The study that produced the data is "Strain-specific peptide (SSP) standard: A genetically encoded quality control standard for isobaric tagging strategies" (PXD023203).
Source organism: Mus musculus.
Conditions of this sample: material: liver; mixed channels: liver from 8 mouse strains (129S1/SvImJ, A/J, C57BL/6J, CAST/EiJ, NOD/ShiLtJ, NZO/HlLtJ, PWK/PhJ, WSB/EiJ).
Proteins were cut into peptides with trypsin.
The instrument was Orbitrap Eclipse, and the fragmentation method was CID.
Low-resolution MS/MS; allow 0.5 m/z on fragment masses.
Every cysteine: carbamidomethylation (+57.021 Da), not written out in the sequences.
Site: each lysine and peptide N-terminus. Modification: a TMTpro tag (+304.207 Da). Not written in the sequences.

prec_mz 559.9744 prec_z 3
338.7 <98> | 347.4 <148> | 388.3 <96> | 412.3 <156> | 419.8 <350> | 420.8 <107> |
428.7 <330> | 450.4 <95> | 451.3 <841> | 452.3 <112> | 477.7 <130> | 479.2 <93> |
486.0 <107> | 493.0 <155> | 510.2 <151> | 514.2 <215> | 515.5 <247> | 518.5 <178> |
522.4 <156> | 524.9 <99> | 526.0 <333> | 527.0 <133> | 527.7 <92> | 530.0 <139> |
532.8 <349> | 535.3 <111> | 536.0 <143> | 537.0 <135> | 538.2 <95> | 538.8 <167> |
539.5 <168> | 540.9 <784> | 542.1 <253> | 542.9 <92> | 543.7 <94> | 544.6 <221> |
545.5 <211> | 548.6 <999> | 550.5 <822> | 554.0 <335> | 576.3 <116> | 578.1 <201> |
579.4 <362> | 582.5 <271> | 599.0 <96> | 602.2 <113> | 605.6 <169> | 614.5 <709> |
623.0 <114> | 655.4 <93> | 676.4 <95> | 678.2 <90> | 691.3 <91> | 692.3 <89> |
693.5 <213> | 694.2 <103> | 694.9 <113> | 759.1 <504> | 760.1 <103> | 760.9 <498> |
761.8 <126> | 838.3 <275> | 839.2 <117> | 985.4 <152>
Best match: ASLDM[Oxidation]FNQK (confident)
Modified residues: oxidation on M5
Intensity explained: 31%
Bond coverage: 6 of 8
Protein: Hydroxymethylglutaryl-CoA synthase, mitochondrial (Hmgcs2, P54869)
Protein positions: 359-367
Organism: Mus musculus
Precursor neutral mass: 1676.901 Da
Residues whose order the peaks leave open: A1-L3
Peaks accounted for: 451.3 y1 +K; 579.4 y2 +Q; 693.5 y3 +N; 576.3 b3 +ASL; 691.3 b4 +D; 838.3 b5 +M[Oxidation]; 419.8 b5²⁺; 985.4 b6 +F; 550.5 b7²⁺ +N; 614.5 b8²⁺ +Q; 554.0 precursor-H2O³⁺; 452.3 y1 13C; 839.2 b5 13C